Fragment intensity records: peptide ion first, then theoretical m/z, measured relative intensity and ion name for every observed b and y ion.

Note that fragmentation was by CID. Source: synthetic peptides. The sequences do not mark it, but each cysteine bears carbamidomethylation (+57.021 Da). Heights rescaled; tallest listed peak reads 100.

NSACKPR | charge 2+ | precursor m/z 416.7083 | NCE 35
175.119=12.9 y1;202.082=42.8 b2;272.172=67.0 y2;273.119=35.6 b3
280.652=8.8 y4(2+);281.126=1.8 b5(2+);316.171=56.6 y5(2+);359.687=100.0 y6(2+)
400.267=62.0 y3;433.150=11.7 b4;560.297=90.3 y4;561.245=30.0 b5
631.334=83.0 y5;658.298=4.0 b6;718.366=7.1 y6

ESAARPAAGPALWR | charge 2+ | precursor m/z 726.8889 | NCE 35
217.082=0.2 b2;288.119=1.4 b3;342.177=0.5 b7(2+);359.156=0.9 b4
361.198=3.5 y2;406.206=0.2 b9(2+);421.238=0.2 y8(2+);454.733=0.9 b10(2+)
469.764=4.2 y9(2+);474.282=2.1 y3;490.251=2.8 b11(2+);515.257=19.0 b5
545.319=1.0 y4;546.793=3.0 b12(2+);547.815=3.9 y10(2+);583.333=3.4 y11(2+)
612.310=1.4 b6;618.852=3.1 y12(2+);639.833=2.6 b13(2+);642.372=5.4 y5
662.368=94.1 y13(2+);683.347=7.4 b7;699.394=12.0 y6;754.384=4.3 b8
770.431=7.4 y7;811.406=5.3 b9;841.468=4.7 y8;908.458=1.1 b10
938.521=100.0 y9;979.496=9.7 b11;1092.580=20.9 b12;1094.622=0.3 y10
1165.659=0.2 y11;1236.696=0.1 y12;1278.659=16.2 b13;1323.728=0.1 y13

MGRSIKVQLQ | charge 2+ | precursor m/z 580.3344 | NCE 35
189.069=0.5 b2;260.160=23.5 y2;308.195=0.5 y5(2+);337.194=5.8 b6(2+)
345.170=7.8 b3;386.729=5.3 b7(2+);388.219=6.6 y3;408.253=0.3 y7(2+)
432.202=4.0 b4;450.758=15.3 b8(2+);486.303=3.0 y8(2+);487.287=7.5 y4
507.300=100.0 b9(2+);545.286=33.1 b5;615.382=6.1 y5;673.381=28.7 b6
728.466=3.5 y6;772.450=29.6 b7;815.499=3.0 y7;900.508=33.0 b8
1013.592=21.8 b9;1028.621=1.8 y9

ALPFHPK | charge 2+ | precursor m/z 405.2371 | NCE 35
147.113=0.1 y1;185.128=9.5 b2;244.166=1.1 y2;282.181=0.2 b3
313.176=100.0 y5(2+);369.719=0.4 y6(2+);381.224=0.1 y3;429.250=0.1 b4
528.293=0.7 y4;566.309=1.1 b5;625.346=37.1 y5;663.361=0.1 b6

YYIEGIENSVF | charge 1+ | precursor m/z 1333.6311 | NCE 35
440.218=2.6 b3;466.230=2.9 y4;569.261=6.9 b4;595.272=7.0 y5
626.282=19.7 b5;708.356=4.9 y6;739.366=51.3 b6;765.378=14.1 y7
868.409=39.8 b7;894.420=22.7 y8;982.452=31.8 b8;1007.504=23.4 y9
1069.484=76.7 b9;1168.552=100.0 b10;1170.568=2.0 y10

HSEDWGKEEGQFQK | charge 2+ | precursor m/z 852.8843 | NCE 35
275.171=2.7 y2;354.141=7.2 b3;422.240=16.0 y3;433.206=1.8 y7(2+)
469.168=67.3 b4;485.207=0.3 b8(2+);497.254=1.5 y8(2+);525.764=2.2 y9(2+)
549.728=0.1 b9(2+);550.298=4.6 y4;578.239=0.8 b10(2+);607.320=40.5 y5
618.804=13.0 y10(2+);642.268=3.4 b11(2+);655.247=31.7 b5;676.318=5.7 y11(2+)
712.269=17.2 b6;715.802=8.8 b12(2+);736.362=31.9 y6;740.839=11.7 y12(2+)
779.831=33.2 b13(2+);784.355=67.1 y13(2+);840.363=25.9 b7;865.405=28.5 y7
969.406=9.4 b8;993.500=12.5 y8;1050.521=53.2 y9;1098.449=35.0 b9
1155.470=5.8 b10;1236.601=100.0 y10;1283.529=26.0 b11;1351.628=24.2 y11
1430.597=19.7 b12;1480.670=24.9 y12;1558.656=2.1 b13;1567.702=8.7 y13

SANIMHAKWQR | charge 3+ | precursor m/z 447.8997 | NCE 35
152.092=0.2 y2(2+);159.076=23.8 b2;175.119=1.9 y1;245.132=3.1 y3(2+)
273.119=9.9 b3;303.178=2.4 y2;309.180=3.0 y4(2+);327.655=0.6 b6(2+)
344.698=5.6 y5(2+);363.174=0.4 b7(2+);386.203=13.0 b4;413.228=27.6 y6(2+)
427.221=4.0 b8(2+);478.748=73.4 y7(2+);489.257=14.0 y3;517.244=2.1 b5
520.261=1.0 b9(2+);535.290=100.0 y8(2+);584.290=23.3 b10(2+);617.352=2.7 y4
627.830=29.5 y10(2+);654.303=2.6 b6;688.389=3.8 y5;725.340=1.2 b7
825.448=2.2 y6;853.435=0.7 b8;956.488=1.0 y7;1069.572=0.1 y8

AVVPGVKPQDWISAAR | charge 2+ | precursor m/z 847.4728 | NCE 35
246.156=0.2 y2;270.181=0.9 b3;317.193=0.3 y3;367.234=0.2 b4
404.225=2.1 y4;424.255=4.0 b5;496.282=0.6 b10(2+);517.309=1.5 y5
522.267=1.4 y9(2+);523.324=5.5 b6;586.315=5.4 y10(2+);589.322=0.2 b11(2+)
635.849=1.4 y11(2+);645.864=0.1 b12(2+);651.419=0.6 b7;664.359=2.3 y12(2+)
689.380=0.2 b13(2+);703.389=30.9 y6;712.886=100.0 y13(2+);748.472=0.8 b8
760.417=0.2 b15(2+);762.420=26.8 y14(2+);811.954=0.7 y15(2+);818.416=2.4 y7
876.530=0.2 b9;946.474=1.3 y8;991.557=13.0 b10;1043.527=69.9 y9
1171.622=16.1 y10;1177.636=0.5 b11;1270.690=1.8 y11;1290.720=0.7 b12
1327.712=2.9 y12;1377.753=0.3 b13;1424.765=18.6 y13;1448.790=0.4 b14
1519.827=0.8 b15;1523.833=0.4 y14